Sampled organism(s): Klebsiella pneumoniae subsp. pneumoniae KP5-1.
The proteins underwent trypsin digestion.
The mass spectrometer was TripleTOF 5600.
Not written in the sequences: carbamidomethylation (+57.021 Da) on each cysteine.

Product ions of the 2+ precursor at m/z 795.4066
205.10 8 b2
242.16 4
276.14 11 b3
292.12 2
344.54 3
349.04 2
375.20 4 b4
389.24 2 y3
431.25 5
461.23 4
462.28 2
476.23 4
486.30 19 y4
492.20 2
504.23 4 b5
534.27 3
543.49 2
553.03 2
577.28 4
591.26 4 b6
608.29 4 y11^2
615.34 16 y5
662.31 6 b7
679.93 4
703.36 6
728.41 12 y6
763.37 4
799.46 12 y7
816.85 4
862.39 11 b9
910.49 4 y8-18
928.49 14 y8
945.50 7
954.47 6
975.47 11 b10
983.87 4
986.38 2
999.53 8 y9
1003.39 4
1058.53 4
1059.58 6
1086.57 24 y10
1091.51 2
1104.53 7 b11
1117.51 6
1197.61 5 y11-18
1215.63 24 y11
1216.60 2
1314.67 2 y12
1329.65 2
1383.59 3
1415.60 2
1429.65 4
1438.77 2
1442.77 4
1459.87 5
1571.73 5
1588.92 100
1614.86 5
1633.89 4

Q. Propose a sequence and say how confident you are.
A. GFAVESAEALEPTLR, 99%

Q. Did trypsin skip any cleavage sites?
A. The peptide contains none.